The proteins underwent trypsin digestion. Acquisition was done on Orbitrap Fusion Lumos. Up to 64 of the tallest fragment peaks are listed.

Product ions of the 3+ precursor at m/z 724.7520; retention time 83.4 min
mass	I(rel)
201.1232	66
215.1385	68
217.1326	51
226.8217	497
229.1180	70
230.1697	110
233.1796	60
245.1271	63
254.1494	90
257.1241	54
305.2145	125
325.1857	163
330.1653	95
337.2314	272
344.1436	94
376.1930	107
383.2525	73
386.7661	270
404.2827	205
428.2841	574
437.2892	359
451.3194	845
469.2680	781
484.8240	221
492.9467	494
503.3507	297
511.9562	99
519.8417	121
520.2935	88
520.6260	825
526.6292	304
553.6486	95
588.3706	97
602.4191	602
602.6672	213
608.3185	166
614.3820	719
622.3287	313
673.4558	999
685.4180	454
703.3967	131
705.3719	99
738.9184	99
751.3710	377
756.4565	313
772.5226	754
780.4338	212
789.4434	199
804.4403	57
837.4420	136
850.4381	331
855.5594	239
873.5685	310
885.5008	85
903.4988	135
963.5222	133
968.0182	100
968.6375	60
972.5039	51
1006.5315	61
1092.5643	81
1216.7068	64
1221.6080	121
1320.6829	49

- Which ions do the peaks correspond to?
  [(451.3194, "y(1)"), (614.3820, "y(2)"), (685.4180, "y(3)"), (756.4565, "y(4)"), (885.5008, "y(5)"), (404.2827, "b(1)"), (503.3507, "b(2)"), (602.4191, "b(3)"), (673.4558, "b(4)"), (772.5226, "b(5)"), (873.5685, "b(6)"), (1216.7068, "b(9)"), (855.5594, "b(6)-H2O"), (968.6375, "b(7)-H2O"), (330.1653, "internal TLD"), (344.1436, "internal LDD"), (305.2145, "whole tag")]

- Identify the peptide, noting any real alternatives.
  (+304.21)-VVVAVTLDDAEAAYK(+304.21) (99%)

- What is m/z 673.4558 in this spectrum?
  The annotation at m/z 673.4558 is b(4), which stands for the first 4 residues (VVVA), charge 1+.

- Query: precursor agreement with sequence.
  The calculated m/z is 724.7518, so the error is +0.3 ppm.

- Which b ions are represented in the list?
  b1, b2, b3, b4, b5, b6 and b9.